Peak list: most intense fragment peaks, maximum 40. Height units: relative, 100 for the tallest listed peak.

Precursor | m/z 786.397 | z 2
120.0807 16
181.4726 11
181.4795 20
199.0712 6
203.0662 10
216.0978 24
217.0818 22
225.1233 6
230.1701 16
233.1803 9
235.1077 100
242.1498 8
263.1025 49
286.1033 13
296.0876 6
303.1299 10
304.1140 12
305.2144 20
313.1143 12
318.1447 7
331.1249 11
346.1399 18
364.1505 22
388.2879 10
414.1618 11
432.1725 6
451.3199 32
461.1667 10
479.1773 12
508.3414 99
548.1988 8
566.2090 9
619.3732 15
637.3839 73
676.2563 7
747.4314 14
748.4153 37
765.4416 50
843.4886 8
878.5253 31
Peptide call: DFTDSQLQEGK[TMTpro] 99%
Mods: a TMTpro tag on K11
Calculated mass: 1570.7800 Da
Backbone bonds with an ion: 9 of 10
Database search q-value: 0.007
Species: Mus musculus
Peak identities:
120.0807: imm(F)
199.0712: TD-H2O internal
203.0662: DS internal
216.0978: SQ internal
217.0818: TD internal
235.1077: a_2
242.1498: QL internal
263.1025: b_2
286.1033: TDS-H2O internal
304.1140: TDS internal
305.2144: whole tag
313.1143: DSQ-H2O internal
331.1249: DSQ internal
346.1399: b_3-H2O
364.1505: b_3
432.1725: TDSQ internal
451.3199: y_1
461.1667: b_4-H2O
479.1773: b_4
508.3414: y_2
548.1988: b_5-H2O
566.2090: b_5
619.3732: y_3-H2O
637.3839: y_3
676.2563: b_6-H2O
747.4314: y_4-H2O
748.4153: y_4-NH3
765.4416: y_4
878.5253: y_5

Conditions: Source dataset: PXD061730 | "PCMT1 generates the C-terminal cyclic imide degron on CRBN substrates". Species in the dataset: Homo sapiens and Mus musculus. Experimental condition: run type: fraction series; material: hippocampus; tmt channels: wild type and Crbn knockout mice (4 each); fraction: 7. Cleaved with trypsin. Acquired on Orbitrap Eclipse with HCD.